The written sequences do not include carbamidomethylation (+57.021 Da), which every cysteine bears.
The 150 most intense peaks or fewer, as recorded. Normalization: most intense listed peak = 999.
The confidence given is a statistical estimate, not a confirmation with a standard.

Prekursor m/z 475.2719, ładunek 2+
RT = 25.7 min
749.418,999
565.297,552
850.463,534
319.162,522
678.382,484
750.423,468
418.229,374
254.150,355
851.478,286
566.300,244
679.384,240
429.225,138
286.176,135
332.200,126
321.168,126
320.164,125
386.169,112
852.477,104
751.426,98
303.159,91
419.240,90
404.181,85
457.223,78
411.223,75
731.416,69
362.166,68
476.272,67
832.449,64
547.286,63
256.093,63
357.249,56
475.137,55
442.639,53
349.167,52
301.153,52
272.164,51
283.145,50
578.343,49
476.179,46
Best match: VTALFVDGK
Reliability: 0.99
PTMs: none
Monoisotopic mass: 948.5280 Da
Precursor mass error: +1.3 ppm
Backbone bonds with an ion: 6 of 8
Protein: Alanine--tRNA ligase (alaS, Q8X3W8)
Residues: 470-478
Taxon: Escherichia coli
Stretches of unproven order: D7-K9
Peaks accounted for:
b3-H2O	254.150
internal-TAL	286.176
y3-H2O	301.153
y3	319.162
y3+i	320.164
y4	418.229
y5-H2O	547.286
y5	565.297
y5+i	566.300
y6	678.382
y6+i	679.384
y7	749.418
y7+i	750.423
y7+2i	751.426
y8-H2O	832.449
y8	850.463

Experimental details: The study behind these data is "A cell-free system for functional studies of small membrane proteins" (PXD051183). Organism of origin: Escherichia coli. The sample: extract: anti-FLAG magnetic bead pull-down. Enzyme used for proteolysis: trypsin. The experiment used Orbitrap Exploris 480 as its mass spectrometer.